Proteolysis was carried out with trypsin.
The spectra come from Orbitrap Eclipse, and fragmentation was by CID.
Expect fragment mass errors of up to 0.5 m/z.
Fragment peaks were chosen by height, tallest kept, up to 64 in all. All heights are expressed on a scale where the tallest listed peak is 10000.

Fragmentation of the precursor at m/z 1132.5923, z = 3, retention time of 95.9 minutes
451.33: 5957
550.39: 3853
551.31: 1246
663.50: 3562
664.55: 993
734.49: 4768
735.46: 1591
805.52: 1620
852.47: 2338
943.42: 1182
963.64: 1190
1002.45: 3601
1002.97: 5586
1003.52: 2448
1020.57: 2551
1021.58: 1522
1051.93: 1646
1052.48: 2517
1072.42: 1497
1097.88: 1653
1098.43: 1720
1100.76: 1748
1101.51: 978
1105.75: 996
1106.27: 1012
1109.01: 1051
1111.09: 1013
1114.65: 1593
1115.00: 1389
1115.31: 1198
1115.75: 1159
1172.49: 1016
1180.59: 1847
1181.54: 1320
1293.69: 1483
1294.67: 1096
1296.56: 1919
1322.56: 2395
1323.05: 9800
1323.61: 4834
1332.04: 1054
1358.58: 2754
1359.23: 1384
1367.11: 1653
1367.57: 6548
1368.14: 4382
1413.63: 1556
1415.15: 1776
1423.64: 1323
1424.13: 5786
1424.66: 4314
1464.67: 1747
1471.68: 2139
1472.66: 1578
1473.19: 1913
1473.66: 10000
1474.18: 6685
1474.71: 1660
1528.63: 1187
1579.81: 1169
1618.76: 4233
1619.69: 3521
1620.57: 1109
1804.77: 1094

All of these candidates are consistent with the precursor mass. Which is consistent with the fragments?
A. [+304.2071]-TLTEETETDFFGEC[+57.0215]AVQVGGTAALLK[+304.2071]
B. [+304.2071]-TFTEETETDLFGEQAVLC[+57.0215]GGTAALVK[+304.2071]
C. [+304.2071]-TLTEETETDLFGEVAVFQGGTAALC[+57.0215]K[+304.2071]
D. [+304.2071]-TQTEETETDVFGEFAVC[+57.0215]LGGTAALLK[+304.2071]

The answer is B, [+304.2071]-TFTEETETDLFGEQAVLC[+57.0215]GGTAALVK[+304.2071]. The matched b and y ions number 5 for A, 13 for B, 2 for C and 1 for D.

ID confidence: secure
Ion assignments: 451.33 -> y1; 550.39 -> y2; 551.31 -> y2 iso1; 663.50 -> y3; 664.55 -> y3 iso1; 734.49 -> y4; 735.46 -> y4 iso1; 805.52 -> y5; 963.64 -> y7; 1002.97 -> b15++; 1020.57 -> y8; 1021.58 -> y8 iso1; 1052.48 -> b16++; 1109.01 -> b17++; 1180.59 -> y9; 1181.54 -> y9 iso1; 1293.69 -> y10; 1294.67 -> y10 iso1; 1296.56 -> b21++; 1322.56 -> b22-H2O++; 1332.04 -> b22++; 1358.58 -> b9; 1367.57 -> b23++; 1424.13 -> b24++; 1471.68 -> b10; 1472.66 -> b10 iso1; 1473.66 -> b25++; 1618.76 -> b11; 1619.69 -> b11 iso1; 1804.77 -> b13